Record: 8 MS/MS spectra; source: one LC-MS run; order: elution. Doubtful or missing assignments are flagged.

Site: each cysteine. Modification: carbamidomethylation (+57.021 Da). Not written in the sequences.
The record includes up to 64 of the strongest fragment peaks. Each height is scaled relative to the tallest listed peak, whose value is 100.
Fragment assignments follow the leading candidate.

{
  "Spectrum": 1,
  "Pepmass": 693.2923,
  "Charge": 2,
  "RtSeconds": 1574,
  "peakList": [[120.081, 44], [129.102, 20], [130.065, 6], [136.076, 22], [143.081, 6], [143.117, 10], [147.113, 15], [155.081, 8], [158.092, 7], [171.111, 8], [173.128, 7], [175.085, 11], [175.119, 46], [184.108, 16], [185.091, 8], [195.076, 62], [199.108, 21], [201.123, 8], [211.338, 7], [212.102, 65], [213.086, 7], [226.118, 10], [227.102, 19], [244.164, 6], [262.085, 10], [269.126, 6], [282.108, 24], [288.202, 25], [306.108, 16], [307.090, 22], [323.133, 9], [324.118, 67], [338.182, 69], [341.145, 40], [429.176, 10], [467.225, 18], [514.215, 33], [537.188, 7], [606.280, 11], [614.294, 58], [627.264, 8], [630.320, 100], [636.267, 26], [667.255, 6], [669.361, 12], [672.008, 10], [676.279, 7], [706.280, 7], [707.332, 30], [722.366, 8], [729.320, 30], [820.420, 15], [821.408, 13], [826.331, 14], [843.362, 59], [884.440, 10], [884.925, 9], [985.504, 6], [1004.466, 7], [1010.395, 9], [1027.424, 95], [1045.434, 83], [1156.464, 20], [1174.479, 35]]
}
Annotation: 175.119 is y1, 338.182 is y2, 467.225 is y3, 614.294 is y4, 729.320 is y5, 843.362 is y6, 1045.434 is y7, 1174.479 is y8, 636.267 is y9(2+), 212.102 is b2, 341.145 is b3, 158.092 is y1-17, 826.331 is y6-17, 1027.424 is y7-18, 514.215 is y7-18(2+), 1156.464 is y8-18, 627.264 is y9-18(2+), 195.076 is b2-17, 323.133 is b3-18, 324.118 is b3-17, 184.108 is a2, 199.108 is internal PE-28, 227.102 is internal PE, 429.176 is internal PEW[Oxidation], 120.081 is Imm-F, 136.076 is Imm-Y
Ranked matches:
- NPEW[Oxidation]NDFEYR | highly likely, 90%
Modified residues: oxidation on W4; Elemental formula: C62H80N16O21; Cleavages seen: 9 of 9; Protein: NAD(P)H-quinone oxidoreductase subunit H, chloroplastic (ndhH, P56753); Precursor neutral mass: 1384.570 Da

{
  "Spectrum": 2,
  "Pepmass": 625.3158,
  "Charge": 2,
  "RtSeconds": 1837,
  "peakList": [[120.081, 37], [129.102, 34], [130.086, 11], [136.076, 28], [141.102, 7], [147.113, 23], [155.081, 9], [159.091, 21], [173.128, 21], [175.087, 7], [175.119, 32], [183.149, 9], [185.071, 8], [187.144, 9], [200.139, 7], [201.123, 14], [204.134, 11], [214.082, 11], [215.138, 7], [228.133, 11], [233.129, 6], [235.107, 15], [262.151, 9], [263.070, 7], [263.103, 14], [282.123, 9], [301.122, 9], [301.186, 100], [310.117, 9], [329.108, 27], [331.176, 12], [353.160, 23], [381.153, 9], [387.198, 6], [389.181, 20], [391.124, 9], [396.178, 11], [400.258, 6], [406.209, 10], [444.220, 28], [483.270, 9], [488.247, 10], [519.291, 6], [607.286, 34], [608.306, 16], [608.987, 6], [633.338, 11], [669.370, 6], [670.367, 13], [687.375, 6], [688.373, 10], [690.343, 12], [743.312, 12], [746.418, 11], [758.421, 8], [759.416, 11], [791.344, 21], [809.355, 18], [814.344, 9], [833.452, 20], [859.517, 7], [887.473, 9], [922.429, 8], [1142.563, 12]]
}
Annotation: 147.113 is y1, 406.209 is y3, 519.291 is y4, 633.338 is y5, 746.418 is y6, 859.517 is y7, 263.070 is b2, 391.124 is b3, 129.102 is y1-18, 130.086 is y1-17, 331.176 is y2-18, 389.181 is y3-17, 159.091 is Imm-W
Ranked matches:
- M[Oxidation]DQLLNLGW[Oxidation]K | about even, 40%
Precursor neutral mass: 1248.617 Da

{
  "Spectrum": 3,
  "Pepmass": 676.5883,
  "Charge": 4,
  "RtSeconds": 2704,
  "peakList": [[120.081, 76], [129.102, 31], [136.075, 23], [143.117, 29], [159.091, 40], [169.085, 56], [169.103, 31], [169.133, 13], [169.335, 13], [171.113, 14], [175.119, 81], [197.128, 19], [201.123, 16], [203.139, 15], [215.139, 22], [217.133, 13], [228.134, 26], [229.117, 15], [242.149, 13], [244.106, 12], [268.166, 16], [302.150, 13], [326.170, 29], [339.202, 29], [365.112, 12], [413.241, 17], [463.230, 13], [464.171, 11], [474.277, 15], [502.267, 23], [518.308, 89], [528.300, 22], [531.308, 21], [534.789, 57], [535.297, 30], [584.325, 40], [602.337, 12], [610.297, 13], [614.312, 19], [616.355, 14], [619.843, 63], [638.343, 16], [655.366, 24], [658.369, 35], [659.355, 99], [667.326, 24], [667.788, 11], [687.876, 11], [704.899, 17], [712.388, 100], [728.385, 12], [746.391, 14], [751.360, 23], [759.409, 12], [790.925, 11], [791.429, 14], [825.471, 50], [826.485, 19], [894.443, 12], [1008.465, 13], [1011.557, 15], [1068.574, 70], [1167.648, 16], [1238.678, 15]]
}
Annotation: 175.119 is y1, 518.308 is y4, 655.366 is y5, 712.388 is y6, 825.471 is y7, 413.241 is y7(2+), 1011.557 is y8, 1068.574 is y9, 534.789 is y9(2+), 1167.648 is y10, 584.325 is y10(2+), 1238.678 is y11, 619.843 is y11(2+), 704.899 is y13(2+), 790.925 is y15(2+), 228.134 is b3, 531.308 is b5, 602.337 is b6, 659.355 is b7, 746.391 is b8, 1008.465 is b10, 638.343 is y5-17, 728.385 is b8-18, 143.117 is internal GL-28, 169.133 is internal PV-28, 171.113 is internal GL, 197.128 is internal PV, 242.149 is internal GIA, 244.106 is internal GW, 120.081 is Imm-F, 159.091 is Imm-W, 791.429 is y15(2+) M+1
Ranked matches:
- GGLFRAGSM[Oxidation]DNGDGIAVGWLGHPVFR picked at isotope +1 | almost certain, 98%
Modified residues: oxidation on M9; Elemental formula: C120H180N36O34S; Cleavages seen: 17 of 25; Protein: Photosystem II CP47 reaction center protein (psbB, P56777); Precursor neutral mass: 2702.324 Da (M+1 peak)

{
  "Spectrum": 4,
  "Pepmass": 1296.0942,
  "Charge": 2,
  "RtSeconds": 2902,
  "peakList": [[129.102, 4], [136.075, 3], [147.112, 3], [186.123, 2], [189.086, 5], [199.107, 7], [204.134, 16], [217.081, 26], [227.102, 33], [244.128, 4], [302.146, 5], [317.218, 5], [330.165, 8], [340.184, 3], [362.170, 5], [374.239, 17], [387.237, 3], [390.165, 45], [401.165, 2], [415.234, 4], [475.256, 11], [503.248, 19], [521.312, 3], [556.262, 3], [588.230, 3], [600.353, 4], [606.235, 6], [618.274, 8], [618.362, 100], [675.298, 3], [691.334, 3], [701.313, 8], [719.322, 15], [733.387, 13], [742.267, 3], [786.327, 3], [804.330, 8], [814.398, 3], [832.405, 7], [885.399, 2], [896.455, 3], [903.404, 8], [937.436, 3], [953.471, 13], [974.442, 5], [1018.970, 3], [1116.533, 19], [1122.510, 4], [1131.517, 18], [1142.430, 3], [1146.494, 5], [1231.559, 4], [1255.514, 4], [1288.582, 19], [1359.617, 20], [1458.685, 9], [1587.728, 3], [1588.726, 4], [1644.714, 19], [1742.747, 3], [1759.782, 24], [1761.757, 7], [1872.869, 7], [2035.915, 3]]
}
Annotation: 147.112 is y1, 204.134 is y2, 317.218 is y3, 374.239 is y4, 521.312 is y5, 618.362 is y6, 733.387 is y7, 896.455 is y8, 953.471 is y9, 1116.533 is y10, 1231.559 is y11, 1288.582 is y12, 1359.617 is y13, 1458.685 is y14, 1587.728 is y15, 1759.782 is y17, 1872.869 is y18, 2035.915 is y19, 1131.517 is y21(2+), 217.081 is b2, 330.165 is b3, 556.262 is b5, 719.322 is b6, 832.405 is b7, 129.102 is y1-18, 186.123 is y2-18, 1742.747 is y17-17, 1122.510 is y21-18(2+), 701.313 is b6-18, 814.398 is b7-18, 189.086 is a2, 199.107 is internal PE-28, 227.102 is internal PE, 302.146 is internal PFG, 340.184 is internal EIP, 390.165 is internal PEY, 401.165 is internal N[Deamidated]GEV, 415.234 is internal PFGL, 503.248 is internal IPEY, 618.274 is internal PEYLN[Deamidated], 675.298 is internal PEYLN[Deamidated]G, 136.075 is Imm-Y, 1588.726 is y15 M+1
Ranked matches:
- SEIPEYLN[Deamidated]GEVAGDYGYDPFGLGK | highly likely, 90%
Modified residues: deamidation on N8; Elemental formula: C118H167N25O41; Cleavages seen: 20 of 23; Precursor neutral mass: 2590.174 Da

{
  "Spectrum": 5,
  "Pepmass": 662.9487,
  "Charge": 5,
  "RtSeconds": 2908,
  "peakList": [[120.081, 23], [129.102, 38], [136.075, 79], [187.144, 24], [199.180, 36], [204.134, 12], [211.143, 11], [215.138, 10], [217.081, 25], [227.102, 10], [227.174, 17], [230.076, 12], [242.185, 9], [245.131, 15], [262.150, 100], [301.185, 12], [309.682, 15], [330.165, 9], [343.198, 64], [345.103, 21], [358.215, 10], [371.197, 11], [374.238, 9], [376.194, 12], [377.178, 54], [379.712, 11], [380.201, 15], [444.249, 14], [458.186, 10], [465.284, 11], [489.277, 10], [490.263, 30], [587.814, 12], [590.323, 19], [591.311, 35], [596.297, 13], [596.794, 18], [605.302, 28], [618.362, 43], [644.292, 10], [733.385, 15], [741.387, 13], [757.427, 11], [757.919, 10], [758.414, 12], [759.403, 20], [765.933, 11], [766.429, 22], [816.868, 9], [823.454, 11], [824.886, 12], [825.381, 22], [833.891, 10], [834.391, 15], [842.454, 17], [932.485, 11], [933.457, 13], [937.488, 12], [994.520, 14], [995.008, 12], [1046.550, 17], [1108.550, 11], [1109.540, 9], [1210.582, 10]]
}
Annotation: 262.150 is y2, 377.178 is y3, 490.263 is y4, 591.311 is y5, 759.403 is y7, 380.201 is y7(2+), 933.457 is y9, 1046.550 is y10, 587.814 is y11(2+), 766.429 is y14(2+), 995.008 is y18(2+), 227.174 is b2, 465.284 is b4, 823.454 is b7, 937.488 is b8, 994.520 is b9, 1108.550 is b10, 605.302 is b11(2+), 833.891 is b15(2+), 741.387 is y7-18, 371.197 is y7-18(2+), 757.427 is y14-18(2+), 757.919 is y14-17(2+), 596.297 is b11-18(2+), 596.794 is b11-17(2+), 824.886 is b15-18(2+), 825.381 is b15-17(2+), 199.180 is a2, 187.144 is internal IT-28, 215.138 is internal IT, 230.076 is internal DN, 242.185 is internal IK, 245.131 is internal IM, 330.165 is internal TLD, 345.103 is internal DND, 358.215 is internal IML, 458.186 is internal LDND, 120.081 is Imm-F, 758.414 is y14-17(2+) M+1, 834.391 is b15(2+) M+1
Ranked matches:
- IITHPNFNGNTLDNDIMLIKLSSPATLN[Deamidated]SR | highly likely, 95%
Modified residues: deamidation on N28; Elemental formula: C144H236N40O47S; Cleavages seen: 18 of 29; Protein: Trypsin (P00761); Precursor neutral mass: 3309.707 Da

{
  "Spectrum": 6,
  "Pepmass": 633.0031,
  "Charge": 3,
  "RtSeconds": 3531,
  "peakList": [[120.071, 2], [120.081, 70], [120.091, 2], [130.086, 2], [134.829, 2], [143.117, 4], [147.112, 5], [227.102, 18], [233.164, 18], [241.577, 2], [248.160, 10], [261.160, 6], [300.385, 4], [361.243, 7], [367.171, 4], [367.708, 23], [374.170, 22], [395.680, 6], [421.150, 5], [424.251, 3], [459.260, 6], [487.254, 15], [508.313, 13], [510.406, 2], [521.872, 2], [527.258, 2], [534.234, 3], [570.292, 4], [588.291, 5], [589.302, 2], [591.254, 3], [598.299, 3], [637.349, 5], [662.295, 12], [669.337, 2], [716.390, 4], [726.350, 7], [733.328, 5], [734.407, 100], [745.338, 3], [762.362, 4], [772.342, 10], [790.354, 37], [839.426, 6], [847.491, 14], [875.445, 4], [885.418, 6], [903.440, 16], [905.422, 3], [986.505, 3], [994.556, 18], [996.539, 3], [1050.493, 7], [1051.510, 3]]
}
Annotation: 147.112 is y1, 248.160 is y2, 361.243 is y3, 508.313 is y4, 637.349 is y5, 734.407 is y6, 367.708 is y6(2+), 847.491 is y7, 424.251 is y7(2+), 994.556 is y8, 421.150 is b3, 534.234 is b4, 591.254 is b5, 662.295 is b6, 733.328 is b7, 790.354 is b8, 903.440 is b9, 1050.493 is b10, 130.086 is y1-17, 716.390 is y6-18, 527.258 is b5-64, 598.299 is b6-64, 669.337 is b7-64, 726.350 is b8-64, 772.342 is b8-18, 885.418 is b9-18, 986.505 is b10-64, 762.362 is a8, 875.445 is a9, 227.102 is internal PE, 233.164 is internal IF-28, 261.160 is internal IF, 374.170 is internal PEF, 487.254 is internal FIPE, 120.081 is Imm-F
Ranked matches:
- W[Oxidation]AM[Oxidation]LGAAGIFIPEFLTK | more likely than not, 70%
Precursor neutral mass: 1895.987 Da

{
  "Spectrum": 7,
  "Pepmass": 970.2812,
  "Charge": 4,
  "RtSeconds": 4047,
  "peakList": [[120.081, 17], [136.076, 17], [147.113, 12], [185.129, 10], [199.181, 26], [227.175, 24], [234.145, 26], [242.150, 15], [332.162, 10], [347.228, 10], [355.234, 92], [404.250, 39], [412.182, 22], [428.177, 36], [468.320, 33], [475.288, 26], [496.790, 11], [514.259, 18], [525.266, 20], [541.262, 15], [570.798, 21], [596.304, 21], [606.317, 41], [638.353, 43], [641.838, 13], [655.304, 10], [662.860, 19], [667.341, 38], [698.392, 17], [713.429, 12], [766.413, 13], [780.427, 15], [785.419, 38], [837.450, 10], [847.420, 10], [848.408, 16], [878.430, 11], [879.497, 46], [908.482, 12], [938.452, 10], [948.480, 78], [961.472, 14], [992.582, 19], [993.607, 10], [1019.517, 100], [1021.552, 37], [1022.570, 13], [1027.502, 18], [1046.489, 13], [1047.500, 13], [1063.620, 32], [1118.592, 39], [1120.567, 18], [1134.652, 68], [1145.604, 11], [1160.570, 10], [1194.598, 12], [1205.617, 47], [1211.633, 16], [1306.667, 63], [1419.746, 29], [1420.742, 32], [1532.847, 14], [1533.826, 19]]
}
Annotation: 147.113 is y1, 234.145 is y2, 347.228 is y3, 404.250 is y4, 475.288 is y5, 638.353 is y6, 785.419 is y7, 948.480 is y8, 1019.517 is y9, 1118.592 is y10, 1205.617 is y11, 1306.667 is y12, 1419.746 is y13, 1532.847 is y14, 227.175 is b2, 355.234 is b3, 468.320 is b4, 879.497 is b8, 992.582 is b9, 1063.620 is b10, 1134.652 is b11, 199.181 is a2, 185.129 is internal LA, 242.150 is internal IQ, 412.182 is internal PQGE, 428.177 is internal PTND, 525.266 is internal PQGEL, 541.262 is internal PTNDI, 596.304 is internal PQGELA, 655.304 is internal PTNDIN, 120.081 is Imm-F, 136.076 is Imm-Y, 1420.742 is y13 M+1
Ranked matches:
- IIQLPQGELAAPTNDINTTVALALLTSVAYFYAGLSK picked at isotope +1 | almost certain, 98%
Modified residues: none; Elemental formula: C178H286N42O54; Cleavages seen: 21 of 36; Protein: ATP synthase subunit a, chloroplastic (atpI, P56758); Precursor neutral mass: 3877.096 Da (M+1 peak)

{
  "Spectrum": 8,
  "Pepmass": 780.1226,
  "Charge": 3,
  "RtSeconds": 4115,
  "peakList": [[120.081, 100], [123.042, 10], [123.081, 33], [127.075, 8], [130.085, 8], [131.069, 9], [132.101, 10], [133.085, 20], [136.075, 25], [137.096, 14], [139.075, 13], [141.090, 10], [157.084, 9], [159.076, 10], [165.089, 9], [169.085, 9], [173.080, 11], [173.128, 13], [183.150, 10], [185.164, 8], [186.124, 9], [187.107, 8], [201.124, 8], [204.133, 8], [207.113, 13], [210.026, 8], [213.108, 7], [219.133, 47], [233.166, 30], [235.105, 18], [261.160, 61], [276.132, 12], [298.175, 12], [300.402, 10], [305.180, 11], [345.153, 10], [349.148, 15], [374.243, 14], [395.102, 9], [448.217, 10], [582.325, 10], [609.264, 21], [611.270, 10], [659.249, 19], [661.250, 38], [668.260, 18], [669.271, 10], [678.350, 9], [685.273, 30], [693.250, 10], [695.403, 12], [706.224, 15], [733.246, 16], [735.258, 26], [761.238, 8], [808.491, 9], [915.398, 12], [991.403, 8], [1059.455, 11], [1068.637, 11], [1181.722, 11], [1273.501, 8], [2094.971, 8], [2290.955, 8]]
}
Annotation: 132.101 is y1, 219.133 is y2, 261.160 is b2, 374.243 is b3, 1068.637 is b10, 1181.722 is b11, 201.124 is y2-18, 233.166 is a2, 298.175 is internal PIS, 582.325 is internal PISLGN, 120.081 is Imm-F
Ranked matches:
- FLLPISLGNLLLTTSFQLFSL picked at isotope +1 | highly likely, 90%
Modified residues: none; Elemental formula: C114H181N23O29; Cleavages seen: 6 of 20; Protein: NAD(P)H-quinone oxidoreductase subunit 1, chloroplastic (ndhA, Q37165); Precursor neutral mass: 2337.346 Da (M+1 peak)

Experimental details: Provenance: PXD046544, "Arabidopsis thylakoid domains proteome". Material from Arabidopsis thaliana was analysed. The study maps the protein composition of thylakoid membrane domains (grana, grana margins or connecting domain, curvature, stroma lamellae) in Arabidopsis. Thylakoids were fractionated by digitonin solubilisation and differential centrifugation, and fractions were analysed by shotgun proteomics. The two runs here are a grana and a stroma lamellae fraction. Thylakoids from rosettes solubilised with digitonin, fractions pelleted by differential centrifugation; short SDS-PAGE, in-gel trypsin digestion; C18 nanoLC 60 min gradient, Q Exactive HF data-dependent MS/MS, iRT peptides spiked. Recorded for this sample: strain: Col-0; genotype: wild type; material: thylakoid grana fraction. The peptides come from proteins digested with trypsin. Fragmentation was done with HCD.